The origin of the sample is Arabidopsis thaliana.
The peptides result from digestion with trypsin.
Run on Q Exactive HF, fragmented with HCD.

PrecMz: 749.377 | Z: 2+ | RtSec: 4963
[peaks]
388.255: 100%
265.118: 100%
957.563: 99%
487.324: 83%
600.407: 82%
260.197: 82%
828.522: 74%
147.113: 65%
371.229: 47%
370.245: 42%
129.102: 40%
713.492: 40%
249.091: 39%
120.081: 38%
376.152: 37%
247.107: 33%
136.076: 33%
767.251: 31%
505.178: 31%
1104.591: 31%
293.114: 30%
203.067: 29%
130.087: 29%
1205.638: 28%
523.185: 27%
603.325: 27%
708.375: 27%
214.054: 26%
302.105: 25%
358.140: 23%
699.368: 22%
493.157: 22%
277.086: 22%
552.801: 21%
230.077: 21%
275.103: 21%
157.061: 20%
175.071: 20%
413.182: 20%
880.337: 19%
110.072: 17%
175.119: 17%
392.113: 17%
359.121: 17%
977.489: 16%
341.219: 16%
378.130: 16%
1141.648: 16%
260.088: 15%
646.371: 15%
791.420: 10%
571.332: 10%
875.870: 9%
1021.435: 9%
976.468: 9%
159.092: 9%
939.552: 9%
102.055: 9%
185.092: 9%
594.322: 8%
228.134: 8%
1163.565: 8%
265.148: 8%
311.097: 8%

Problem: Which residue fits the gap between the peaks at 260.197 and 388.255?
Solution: A residue mass of 128.059, that of glutamine (Q), matches the observed gap of 128.058.

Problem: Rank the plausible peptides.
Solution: {"EYTM(ox)EDILVQLK": "99%"}

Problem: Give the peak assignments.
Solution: a1+ 102.055; y1-H2O+ 129.102; y1-NH3+ 130.087; immonium Y 136.076; y1+ 147.113; internal VQ 228.134; internal TM(ox) 249.091; y2+ 260.197; a2+ 265.118; b2-H2O+ 275.103; internal M(ox)E 277.086; b2+ 293.114; internal LVQ 341.219; y3-H2O+ 370.245; y3-NH3+ 371.229; b3-H2O+ 376.152; internal TM(ox)E 378.130; y3+ 388.255; internal M(ox)ED 392.113; y4+ 487.324; internal TM(ox)ED 493.157; b4-H2O+ 523.185; y9++ 552.801; y10-H2O++ 594.322; y5+ 600.407; y10++ 603.325; y6+ 713.492; b6-H2O+ 767.251; y7+ 828.522; b7-H2O+ 880.337; y8-H2O+ 939.552; y8+ 957.563; y9+ 1104.591; y10-CH4SO+ 1141.648; y10+ 1205.638

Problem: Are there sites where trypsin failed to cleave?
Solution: Zero missed sites.

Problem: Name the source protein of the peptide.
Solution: Ubiquitin-conjugating enzyme E2 variant 1D (UEV1D, Q9SVD7), residues 115 to 126; it is shared, with other genes numbering 2.